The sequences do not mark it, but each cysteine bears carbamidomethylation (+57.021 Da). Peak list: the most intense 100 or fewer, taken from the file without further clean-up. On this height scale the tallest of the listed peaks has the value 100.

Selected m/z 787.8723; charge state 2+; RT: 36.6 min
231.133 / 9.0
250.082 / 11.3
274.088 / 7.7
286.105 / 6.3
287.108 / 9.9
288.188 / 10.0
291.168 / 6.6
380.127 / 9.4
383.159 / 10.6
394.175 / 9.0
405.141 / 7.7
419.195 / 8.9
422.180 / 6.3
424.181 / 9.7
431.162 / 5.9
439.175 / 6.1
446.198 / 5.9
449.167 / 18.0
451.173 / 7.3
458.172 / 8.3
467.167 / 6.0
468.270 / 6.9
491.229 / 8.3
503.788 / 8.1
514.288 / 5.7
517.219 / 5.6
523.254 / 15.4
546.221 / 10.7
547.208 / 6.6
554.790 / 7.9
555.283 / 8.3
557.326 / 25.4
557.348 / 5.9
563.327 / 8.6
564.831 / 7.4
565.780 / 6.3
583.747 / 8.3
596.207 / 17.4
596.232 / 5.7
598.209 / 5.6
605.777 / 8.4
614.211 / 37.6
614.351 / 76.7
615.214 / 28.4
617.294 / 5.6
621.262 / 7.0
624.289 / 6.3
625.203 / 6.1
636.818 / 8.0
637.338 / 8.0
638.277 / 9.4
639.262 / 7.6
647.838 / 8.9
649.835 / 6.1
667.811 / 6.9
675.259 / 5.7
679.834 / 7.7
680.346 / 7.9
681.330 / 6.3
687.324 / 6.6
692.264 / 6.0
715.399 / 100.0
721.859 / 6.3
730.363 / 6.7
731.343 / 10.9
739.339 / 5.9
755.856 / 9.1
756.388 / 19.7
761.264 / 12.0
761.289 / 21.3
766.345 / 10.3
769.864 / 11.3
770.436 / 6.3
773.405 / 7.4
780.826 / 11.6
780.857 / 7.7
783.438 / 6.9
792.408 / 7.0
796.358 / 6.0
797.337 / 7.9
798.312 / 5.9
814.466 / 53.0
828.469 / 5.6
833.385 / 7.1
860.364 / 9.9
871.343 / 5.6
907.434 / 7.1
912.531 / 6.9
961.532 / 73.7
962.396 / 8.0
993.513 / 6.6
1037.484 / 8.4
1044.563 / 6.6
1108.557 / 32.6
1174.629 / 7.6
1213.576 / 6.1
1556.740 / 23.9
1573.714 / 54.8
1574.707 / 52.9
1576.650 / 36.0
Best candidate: DTSYM(ox)FVTGPDVVK
Assignment confidence: almost certain
Could also be: none close
Modified residues: oxidation on M5
Calculated monoisotopic mass: 1573.7334 Da
Cleavages seen: 8 of 13
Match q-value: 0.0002
From protein: Propionyl-CoA carboxylase beta chain (CCNA_02054, A0A0H3CB02)
Organism: Caulobacter vibrioides
Order not fixed by the main ion series: S3-Y4, P10-K14
Matched peaks: 286.105 -> b3-18, 449.167 -> b4-18, 458.172 -> int YM(ox)F, 554.790 -> y10(2+), 557.326 -> y5, 596.207 -> b5-18, 614.211 -> b5, 614.351 -> y6, 615.214 -> b5 M+1, 647.838 -> y12-64(2+), 679.834 -> y12(2+), 715.399 -> y7, 721.859 -> y13-17(2+), 730.363 -> y13(2+), 761.289 -> b6, 814.466 -> y8, 860.364 -> b7, 961.532 -> y9, 1108.557 -> y10

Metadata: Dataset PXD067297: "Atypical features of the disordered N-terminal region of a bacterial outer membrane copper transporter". Organism of origin: Caulobacter vibrioides NA1000. Recorded for this sample: strain: NA1000; medium: PYE. Digestion of the proteins employed trypsin. Instrument | timsTOF Pro.